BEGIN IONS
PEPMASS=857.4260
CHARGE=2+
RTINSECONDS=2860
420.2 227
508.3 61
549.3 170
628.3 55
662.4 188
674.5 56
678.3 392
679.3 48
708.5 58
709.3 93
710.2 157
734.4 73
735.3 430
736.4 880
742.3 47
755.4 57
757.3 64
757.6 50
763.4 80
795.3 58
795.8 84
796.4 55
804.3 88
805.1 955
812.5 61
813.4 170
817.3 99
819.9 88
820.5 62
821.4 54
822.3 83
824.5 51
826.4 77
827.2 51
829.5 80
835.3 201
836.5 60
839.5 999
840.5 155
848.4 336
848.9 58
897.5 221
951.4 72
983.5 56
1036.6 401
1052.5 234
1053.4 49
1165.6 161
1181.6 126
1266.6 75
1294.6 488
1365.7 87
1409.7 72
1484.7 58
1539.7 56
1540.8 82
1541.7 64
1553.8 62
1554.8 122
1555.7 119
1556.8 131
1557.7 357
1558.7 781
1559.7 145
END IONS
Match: [+304.2071]-DLETGTDETVSSR, probability 0.99
Chemical formula: C63[13C]7H117N17[15N]2O30; Calculated mass: 1712.8389 Da; Mass error: -0.9 ppm; Bonds covered: 10 of 12; Protein's organism: Streptomyces formicae
Assigned peaks:
m/z 420.2: b1
m/z 549.3: y5
m/z 662.4: b3
m/z 678.3: y6
m/z 679.3: y6 isotope
m/z 763.4: b4
m/z 820.5: b5
m/z 848.4: parent-H2O^2+
m/z 951.4: y9
m/z 1036.6: b7
m/z 1052.5: y10
m/z 1053.4: y10 isotope
m/z 1165.6: b8
m/z 1181.6: y11
m/z 1266.6: b9
m/z 1294.6: y12
m/z 1365.7: b10
m/z 1539.7: b12

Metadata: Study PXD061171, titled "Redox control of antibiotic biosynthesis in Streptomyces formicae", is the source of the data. The biological material was derived from Streptomyces formicae. Conditions of this sample: material: whole-cell biomass; medium: SFM agar; time: 5 days growth. Enzyme used for proteolysis: trypsin. Setup: Orbitrap Eclipse, CID. Low-resolution MS/MS; allow 0.5 m/z on fragment masses.